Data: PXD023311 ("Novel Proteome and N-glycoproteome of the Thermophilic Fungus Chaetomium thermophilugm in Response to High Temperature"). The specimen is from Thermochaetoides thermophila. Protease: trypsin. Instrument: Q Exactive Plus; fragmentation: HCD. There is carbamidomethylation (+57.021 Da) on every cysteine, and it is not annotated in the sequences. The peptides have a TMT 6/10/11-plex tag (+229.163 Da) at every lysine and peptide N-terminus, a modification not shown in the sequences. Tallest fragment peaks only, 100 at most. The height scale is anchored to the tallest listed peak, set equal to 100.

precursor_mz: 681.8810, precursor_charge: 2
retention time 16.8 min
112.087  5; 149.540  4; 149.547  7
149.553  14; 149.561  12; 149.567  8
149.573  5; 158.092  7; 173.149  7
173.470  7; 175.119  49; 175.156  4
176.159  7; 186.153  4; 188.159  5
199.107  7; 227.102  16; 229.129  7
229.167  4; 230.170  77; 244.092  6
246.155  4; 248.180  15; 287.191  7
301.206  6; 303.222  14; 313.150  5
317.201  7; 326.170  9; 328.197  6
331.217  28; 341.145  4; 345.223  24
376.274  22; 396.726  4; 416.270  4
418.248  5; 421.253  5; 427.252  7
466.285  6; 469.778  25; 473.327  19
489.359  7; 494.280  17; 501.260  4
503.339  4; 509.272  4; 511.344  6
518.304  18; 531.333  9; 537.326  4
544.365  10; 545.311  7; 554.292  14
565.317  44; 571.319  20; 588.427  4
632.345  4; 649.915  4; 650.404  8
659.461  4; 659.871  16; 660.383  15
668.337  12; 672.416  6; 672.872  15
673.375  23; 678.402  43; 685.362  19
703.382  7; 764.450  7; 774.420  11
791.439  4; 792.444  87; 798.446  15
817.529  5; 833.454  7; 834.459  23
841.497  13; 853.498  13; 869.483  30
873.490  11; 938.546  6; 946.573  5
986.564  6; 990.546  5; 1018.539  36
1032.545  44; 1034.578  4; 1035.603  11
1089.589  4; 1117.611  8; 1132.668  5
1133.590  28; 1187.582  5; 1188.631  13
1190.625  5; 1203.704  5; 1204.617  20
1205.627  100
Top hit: TYAINPEVAR
Assignment confidence: very high, 99%
Modifications: only the fixed ones | Elemental formula: C58[13C]4H100N15[15N]O18 | Precursor error: -2.3 ppm | Share of listed intensity explained: 52% | Bond coverage: 8 of 9 | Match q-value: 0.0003 | Taxon: Chaetomium thermophilum | Precursor neutral mass: 1361.747 Da | Stretches of unproven order: P6-E7
Explained peaks:
112.087 → immonium R-NH3
158.092 → y1-NH3+
175.119 → y1+
199.107 → int. PE-CO
227.102 → int. PE
229.129 → y2-NH3+
230.170 → whole tag
246.155 → y2+
303.222 → a1+
326.170 → int. PEV
328.197 → y3-NH3+
331.217 → b1+
341.145 → int. NPE
345.223 → y3+
466.285 → a2+
494.280 → b2+
537.326 → a3+
554.292 → y5-NH3+
565.317 → b3+
571.319 → y5+
650.404 → a4+
668.337 → y6-NH3+
672.872 → precursor-H2O++
673.375 → precursor-H2O++ M+1
678.402 → b4+
685.362 → y6+
764.450 → a5+
792.444 → b5+
798.446 → y7+
869.483 → y8+
990.546 → a7+
1018.539 → b7+
1032.545 → y9+
1117.611 → b8+
Likely co-fragmented peptide: SVESAAVIK (2+, m/z 681.42): y1+ 376.274, b2+ 416.270, y2+ 489.359, b3+ 545.311, y3+ 588.427, b4+ 632.345, y4+ 659.461, b5+ 703.382, b6+ 774.420, y6+ 817.529, b7+ 873.490, y7+ 946.573, b8+ 986.564